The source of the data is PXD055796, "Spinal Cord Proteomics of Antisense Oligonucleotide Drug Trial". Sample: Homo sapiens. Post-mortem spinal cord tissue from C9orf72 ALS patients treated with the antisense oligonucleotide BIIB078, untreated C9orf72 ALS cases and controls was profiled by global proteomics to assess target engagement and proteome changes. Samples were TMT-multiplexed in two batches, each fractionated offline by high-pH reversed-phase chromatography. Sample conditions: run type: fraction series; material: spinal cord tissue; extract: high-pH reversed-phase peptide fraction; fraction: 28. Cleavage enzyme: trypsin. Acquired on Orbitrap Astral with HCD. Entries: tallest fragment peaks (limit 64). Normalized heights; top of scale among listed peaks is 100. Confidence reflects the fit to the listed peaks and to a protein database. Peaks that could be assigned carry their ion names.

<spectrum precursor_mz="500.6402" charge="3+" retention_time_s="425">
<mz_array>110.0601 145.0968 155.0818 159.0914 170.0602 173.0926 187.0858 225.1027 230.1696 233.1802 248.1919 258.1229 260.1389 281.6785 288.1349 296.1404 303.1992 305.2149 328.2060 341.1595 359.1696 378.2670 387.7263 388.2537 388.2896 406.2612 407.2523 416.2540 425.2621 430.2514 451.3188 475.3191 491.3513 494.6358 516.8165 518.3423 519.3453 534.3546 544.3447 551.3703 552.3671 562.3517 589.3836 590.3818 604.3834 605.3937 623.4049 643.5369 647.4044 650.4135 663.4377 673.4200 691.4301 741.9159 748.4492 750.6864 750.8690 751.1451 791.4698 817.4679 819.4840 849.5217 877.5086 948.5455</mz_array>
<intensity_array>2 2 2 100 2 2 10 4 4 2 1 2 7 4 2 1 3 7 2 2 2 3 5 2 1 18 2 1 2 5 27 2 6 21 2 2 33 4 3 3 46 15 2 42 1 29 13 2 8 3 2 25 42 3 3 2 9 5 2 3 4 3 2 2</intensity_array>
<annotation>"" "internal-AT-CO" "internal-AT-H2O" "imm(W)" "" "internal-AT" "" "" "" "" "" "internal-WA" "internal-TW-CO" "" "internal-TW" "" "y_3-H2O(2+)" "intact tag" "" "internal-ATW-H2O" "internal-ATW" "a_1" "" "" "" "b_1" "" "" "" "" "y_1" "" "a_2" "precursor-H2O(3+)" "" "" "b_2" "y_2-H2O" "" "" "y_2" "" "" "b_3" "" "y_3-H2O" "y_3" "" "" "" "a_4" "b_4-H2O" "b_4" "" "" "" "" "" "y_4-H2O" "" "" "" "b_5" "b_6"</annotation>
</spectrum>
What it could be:
  (+304.21)-TLATWATK(+304.21) - very high
Chemical formula: C57[13C]14H116N12[15N]4O18; Calculated monoisotopic mass: 1498.9005 Da; Intensity explained: 78%; Bonds covered: 7 of 7; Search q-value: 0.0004; Protein's organism: Homo sapiens; Neutral mass: 1498.899 Da; Residues whose order the peaks leave open: none